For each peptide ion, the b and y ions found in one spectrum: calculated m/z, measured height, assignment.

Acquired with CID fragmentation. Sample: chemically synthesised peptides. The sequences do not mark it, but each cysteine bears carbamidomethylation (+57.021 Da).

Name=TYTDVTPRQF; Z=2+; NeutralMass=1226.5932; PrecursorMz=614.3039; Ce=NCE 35
Mass | int | label
265.118 | 1600 | b2
294.145 | 200 | y2
366.166 | 600 | b3
450.246 | 400 | y3
467.735 | 200 | b8²⁺
481.193 | 900 | b4
482.248 | 1400 | y8²⁺
531.764 | 1999 | b9²⁺
547.299 | 8998 | y4
563.780 | 600 | y9²⁺
580.261 | 3401 | b5
648.346 | 9999 | y5
681.309 | 2800 | b6
747.415 | 1800 | y6
778.362 | 100 | b7
862.442 | 1999 | y7
934.463 | 400 | b8
963.489 | 6000 | y8
1062.521 | 300 | b9

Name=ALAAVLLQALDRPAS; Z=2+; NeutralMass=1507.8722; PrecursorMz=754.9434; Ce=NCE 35
Mass | int | label
256.166 | 400 | b3
274.140 | 3200 | y3
426.271 | 100 | b5
430.241 | 1700 | y4
539.355 | 300 | b6
545.268 | 2800 | y5
618.377 | 3000 | b12²⁺
652.439 | 800 | b7
658.352 | 600 | y6
662.883 | 200 | y13²⁺
666.904 | 900 | b13²⁺
702.422 | 1999 | b14²⁺
719.425 | 300 | y14²⁺
729.389 | 700 | y7
780.498 | 600 | b8
851.535 | 900 | b9
857.448 | 500 | y8
964.619 | 2300 | b10
970.532 | 300 | y9
1079.646 | 1700 | b11
1083.616 | 200 | y10
1235.747 | 9999 | b12

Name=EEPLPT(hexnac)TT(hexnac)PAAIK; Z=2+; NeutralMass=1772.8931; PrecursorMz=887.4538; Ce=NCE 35
Mass | int | label
259.092 | 400 | b2
260.197 | 200 | y2
331.234 | 200 | y3
356.145 | 300 | b3
469.229 | 3401 | b4
499.324 | 1200 | y5
566.282 | 100 | b5
653.343 | 2199 | y9²⁺
758.411 | 9999 | y11²⁺
870.409 | 300 | b6
904.499 | 400 | y7
1208.626 | 300 | y8
1305.678 | 6601 | y9
1443.674 | 100 | b10
1515.815 | 100 | y11
1627.795 | 100 | b12

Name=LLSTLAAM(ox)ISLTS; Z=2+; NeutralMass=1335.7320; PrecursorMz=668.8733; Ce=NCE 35
Mass | int | label
207.098 | 2222 | y2
227.175 | 2222 | b2
314.207 | 1111 | b3
407.214 | 3332 | y4
415.255 | 2222 | b4
520.298 | 5552 | y5
528.339 | 9999 | b5
599.376 | 8887 | b6
738.370 | 8887 | y7
809.407 | 7775 | y8
817.449 | 4444 | b8
922.491 | 2222 | y9
930.533 | 9999 | b9
1017.565 | 3332 | b10
1023.539 | 2222 | y10
1110.571 | 1111 | y11
1130.649 | 8887 | b11